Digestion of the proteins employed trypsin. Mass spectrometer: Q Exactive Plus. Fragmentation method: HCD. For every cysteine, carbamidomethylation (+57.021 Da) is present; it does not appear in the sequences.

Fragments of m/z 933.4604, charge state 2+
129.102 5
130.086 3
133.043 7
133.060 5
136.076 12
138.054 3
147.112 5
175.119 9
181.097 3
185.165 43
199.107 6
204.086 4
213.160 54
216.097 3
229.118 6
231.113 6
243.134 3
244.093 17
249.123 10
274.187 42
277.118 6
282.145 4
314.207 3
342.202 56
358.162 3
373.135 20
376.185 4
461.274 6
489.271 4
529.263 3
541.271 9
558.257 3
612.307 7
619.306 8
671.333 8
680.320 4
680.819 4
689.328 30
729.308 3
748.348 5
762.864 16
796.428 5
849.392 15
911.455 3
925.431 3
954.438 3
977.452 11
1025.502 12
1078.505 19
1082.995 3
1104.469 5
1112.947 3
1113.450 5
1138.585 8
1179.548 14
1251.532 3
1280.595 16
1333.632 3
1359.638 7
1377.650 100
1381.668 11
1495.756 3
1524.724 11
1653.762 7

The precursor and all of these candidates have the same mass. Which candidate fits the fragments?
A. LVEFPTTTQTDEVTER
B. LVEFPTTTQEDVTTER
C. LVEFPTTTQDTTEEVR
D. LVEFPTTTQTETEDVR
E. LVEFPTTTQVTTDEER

It is D, LVEFPTTTQTETEDVR. The matched b and y ions number 15 for A, 14 for B, 15 for C, 17 for D and 14 for E.

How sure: confident
Peak labels: 175.119 (y1 +R), 274.187 (y2 +V), 619.306 (y5 +TED), 748.348 (y6 +E), 849.392 (y7 +T), 977.452 (y8 +Q), 1078.505 (y9 +T), 1179.548 (y10 +T), 1280.595 (y11 +T), 1377.650 (y12 +P), 689.328 (y12^2), 1524.724 (y13 +F), 762.864 (y13^2), 1653.762 (y14 +E), 213.160 (b2 +LV), 342.202 (b3 +E), 489.271 (b4 +F), 1359.638 (y12-H2O), 680.320 (y12-H2O^2), 680.819 (y12-NH3^2), 185.165 (a2), 314.207 (a3), 461.274 (a4), 181.097 (int(PT-H2O)), 199.107 (int(PT)), 229.118 (int(VE)), 249.123 (int(EF-CO)), 277.118 (int(EF)), 376.185 (int(VEF)), 529.263 (int(PTTTQ))
Likely co-fragmented peptide: DQEIDQLNDALAHQEK [z=2] - 147.112 (y1), 244.093 (b2), 373.135 (b3), 541.271 (y4), 612.307 (y5), 729.308 (b6), 796.428 (y7), 911.455 (y8), 1025.502 (y9), 1138.585 (y10), 1381.668 (y12)